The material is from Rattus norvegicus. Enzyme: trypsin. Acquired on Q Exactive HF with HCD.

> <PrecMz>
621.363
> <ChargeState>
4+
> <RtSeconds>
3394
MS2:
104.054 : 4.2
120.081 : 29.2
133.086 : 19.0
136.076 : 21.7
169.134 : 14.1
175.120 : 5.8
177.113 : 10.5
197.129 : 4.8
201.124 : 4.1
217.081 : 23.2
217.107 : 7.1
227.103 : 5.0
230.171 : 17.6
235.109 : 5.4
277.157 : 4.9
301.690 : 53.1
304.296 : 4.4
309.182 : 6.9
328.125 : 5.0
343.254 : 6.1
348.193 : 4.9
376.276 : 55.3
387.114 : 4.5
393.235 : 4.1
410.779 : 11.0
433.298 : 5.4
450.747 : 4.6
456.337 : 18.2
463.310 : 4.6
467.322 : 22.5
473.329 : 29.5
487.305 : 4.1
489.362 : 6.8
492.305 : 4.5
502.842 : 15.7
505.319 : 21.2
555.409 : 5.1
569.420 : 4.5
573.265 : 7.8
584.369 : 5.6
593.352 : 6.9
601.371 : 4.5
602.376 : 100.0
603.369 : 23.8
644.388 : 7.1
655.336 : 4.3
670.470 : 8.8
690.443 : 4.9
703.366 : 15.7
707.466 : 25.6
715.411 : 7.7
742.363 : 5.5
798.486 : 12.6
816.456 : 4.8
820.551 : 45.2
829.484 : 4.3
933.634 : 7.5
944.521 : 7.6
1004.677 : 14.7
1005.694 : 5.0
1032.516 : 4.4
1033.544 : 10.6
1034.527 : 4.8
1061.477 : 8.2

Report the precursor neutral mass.
It comes to 2481.423 Da, via (m/z − 1.00728) × 4.

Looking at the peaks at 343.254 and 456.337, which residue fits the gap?
The separation is 113.083, consistent with leucine or isoleucine (L/I) at residue mass 113.084.

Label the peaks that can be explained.
Y immonium	136.076
PV-28 internal	169.134
PV internal	197.129
PE internal	227.103
whole tag	230.171
AY internal	235.109
YL internal	277.157
y3^2+	301.690
b1	343.254
LAY internal	348.193
y1	376.276
b2	456.337
y2-18	487.305
y2	505.319
y3	602.376
b5	707.466
y5	798.486
b6	820.551
b7	933.634
b8	1004.677

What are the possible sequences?
1. [TMT6plex]-ILPPGLLAYLDSSDPVPEK[TMT6plex]: high, 99%

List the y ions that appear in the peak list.
y1, y2, y3 and y5.

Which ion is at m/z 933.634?
It is b7 at m/z 933.634: the first 7 residues (ILPPGLL), charge 1+.

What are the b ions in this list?
b1, b2, b5, b6, b7 and b8.